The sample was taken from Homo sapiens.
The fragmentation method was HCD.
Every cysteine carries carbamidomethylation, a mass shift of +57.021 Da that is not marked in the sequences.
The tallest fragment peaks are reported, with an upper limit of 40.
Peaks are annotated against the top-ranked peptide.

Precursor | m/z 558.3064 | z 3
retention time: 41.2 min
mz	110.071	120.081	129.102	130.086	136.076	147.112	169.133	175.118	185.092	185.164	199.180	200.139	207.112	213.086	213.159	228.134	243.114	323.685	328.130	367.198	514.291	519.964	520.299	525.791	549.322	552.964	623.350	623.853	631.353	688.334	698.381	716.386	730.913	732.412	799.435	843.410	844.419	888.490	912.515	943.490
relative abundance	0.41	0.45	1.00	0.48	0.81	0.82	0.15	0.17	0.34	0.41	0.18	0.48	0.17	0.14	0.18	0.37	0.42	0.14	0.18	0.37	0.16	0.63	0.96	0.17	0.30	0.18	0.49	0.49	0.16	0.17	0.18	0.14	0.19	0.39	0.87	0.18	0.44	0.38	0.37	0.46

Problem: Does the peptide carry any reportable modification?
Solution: No, none.

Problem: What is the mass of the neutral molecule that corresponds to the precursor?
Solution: 1671.897 Da, from (m/z − 1.00728) × 3.

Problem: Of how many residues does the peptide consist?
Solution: The peptide is 15 residues long.

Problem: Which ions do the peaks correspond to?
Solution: 110.071 = immonium H, 120.081 = immonium F, 129.102 = y1-18, 130.086 = y1-17, 136.076 = immonium Y, 147.112 = y1, 185.092 = a2, 213.086 = b2, 367.198 = y3, 519.964 = y14^3, 520.299 = y14^3 M+1, 623.350 = y11^2, 623.853 = y11^2 M+1, 698.381 = y6, 730.913 = y13^2, 799.435 = y7, 912.515 = y8

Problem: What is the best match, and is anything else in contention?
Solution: DPSKPVHLTAFLGYK (very strong)